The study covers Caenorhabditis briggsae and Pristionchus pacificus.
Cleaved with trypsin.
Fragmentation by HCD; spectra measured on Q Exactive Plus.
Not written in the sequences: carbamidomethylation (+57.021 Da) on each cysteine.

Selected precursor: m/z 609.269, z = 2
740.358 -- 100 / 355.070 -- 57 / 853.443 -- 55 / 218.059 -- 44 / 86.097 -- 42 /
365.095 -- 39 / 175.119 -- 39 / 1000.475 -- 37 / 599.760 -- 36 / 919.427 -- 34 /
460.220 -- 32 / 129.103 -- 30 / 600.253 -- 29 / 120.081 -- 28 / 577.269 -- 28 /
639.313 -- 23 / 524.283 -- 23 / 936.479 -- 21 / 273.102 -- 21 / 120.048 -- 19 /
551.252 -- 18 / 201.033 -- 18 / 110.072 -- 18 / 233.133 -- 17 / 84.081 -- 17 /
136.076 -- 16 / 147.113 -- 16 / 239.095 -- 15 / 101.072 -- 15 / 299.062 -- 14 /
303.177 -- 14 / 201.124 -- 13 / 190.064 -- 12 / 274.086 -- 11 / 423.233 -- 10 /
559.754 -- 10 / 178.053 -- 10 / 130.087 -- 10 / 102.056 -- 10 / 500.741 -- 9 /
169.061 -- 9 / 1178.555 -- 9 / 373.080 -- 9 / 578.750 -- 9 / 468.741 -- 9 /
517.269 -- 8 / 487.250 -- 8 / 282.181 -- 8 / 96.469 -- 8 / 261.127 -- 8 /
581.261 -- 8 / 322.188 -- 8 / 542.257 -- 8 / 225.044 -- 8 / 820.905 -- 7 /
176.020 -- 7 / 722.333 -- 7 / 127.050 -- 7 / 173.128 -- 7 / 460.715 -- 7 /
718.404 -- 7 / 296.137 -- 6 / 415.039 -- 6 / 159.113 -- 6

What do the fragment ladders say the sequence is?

In neutral form, the 2+ precursor at m/z 609.269 has a mass of 1216.523 Da.

We read the y series from the C-terminus, starting from water plus a proton (19.018):
y1 175.119: +156.101 = R
y2 322.188: +147.069 = F
y3 423.233: +101.045 = T
y4 524.283: +101.050 = T
y5 639.313: +115.030 = D
y6 740.358: +101.045 = T
y7 853.443: +113.085 = L/I
y8 1000.475: +147.032 = M(+15.99)
End of the y ladder to MH+: 217.06 = a gap, perhaps C(+57.02) + G

b-ion series, N-terminus onward, starting at 1.007 (a proton):
b2 218.059: +217.052 = a gap, perhaps C(+57.02) + G
b3 365.095: +147.036 = M(+15.99)

Result: [217.052]M[+15.9949]LTDTTFR, incomplete where a mass is shown. L is written for L/I.

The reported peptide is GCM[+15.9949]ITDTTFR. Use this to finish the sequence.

217.052 = GC[+57.0215] (calculated 217.052)
Calculated mass 1216.522 Da; observed 1216.523 Da.

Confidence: confident
Assigned peaks: 86.10 immonium L/I, 120.08 immonium F, 175.12 y1, 190.06 a2, 218.06 b2, 233.13 M[+15.9949]I-CO internal, 261.13 M[+15.9949]I internal, 322.19 y2, 365.10 b3, 423.23 y3, 468.74 y8-CH4SO++, 500.74 y8++, 524.28 y4, 577.27 p-CH4SO++, 639.31 y5, 740.36 y6, 853.44 y7, 936.48 y8-CH4SO, 1000.48 y8